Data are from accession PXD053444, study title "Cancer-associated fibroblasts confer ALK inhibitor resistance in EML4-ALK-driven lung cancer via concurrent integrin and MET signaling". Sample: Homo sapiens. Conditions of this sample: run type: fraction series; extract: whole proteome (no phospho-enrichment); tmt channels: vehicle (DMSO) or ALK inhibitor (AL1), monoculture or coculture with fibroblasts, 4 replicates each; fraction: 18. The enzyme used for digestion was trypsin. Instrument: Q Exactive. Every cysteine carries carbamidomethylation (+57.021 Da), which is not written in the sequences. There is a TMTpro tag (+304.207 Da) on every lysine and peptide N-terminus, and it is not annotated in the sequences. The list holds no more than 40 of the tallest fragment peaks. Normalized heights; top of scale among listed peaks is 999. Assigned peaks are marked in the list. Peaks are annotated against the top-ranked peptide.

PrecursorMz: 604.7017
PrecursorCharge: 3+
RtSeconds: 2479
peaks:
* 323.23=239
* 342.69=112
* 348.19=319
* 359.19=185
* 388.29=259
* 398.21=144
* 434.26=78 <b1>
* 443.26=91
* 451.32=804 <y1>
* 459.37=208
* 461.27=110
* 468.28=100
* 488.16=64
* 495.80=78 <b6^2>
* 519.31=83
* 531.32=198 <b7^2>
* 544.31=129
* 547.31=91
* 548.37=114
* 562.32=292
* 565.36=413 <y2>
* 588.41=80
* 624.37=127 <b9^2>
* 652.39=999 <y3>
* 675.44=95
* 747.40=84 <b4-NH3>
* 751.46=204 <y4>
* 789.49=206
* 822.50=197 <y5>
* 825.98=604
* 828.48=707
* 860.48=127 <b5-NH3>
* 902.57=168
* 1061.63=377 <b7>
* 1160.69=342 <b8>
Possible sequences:
1. ERSSLLAVSNK - near certain, 99%
PTMs: only the fixed ones; Formula: C66[13C]14H140N18[15N]4O24; Calculated monoisotopic mass: 1811.0762 Da; Mass error: +3.9 ppm; Share of listed intensity explained: 48%; Order taken from the database: R2-L6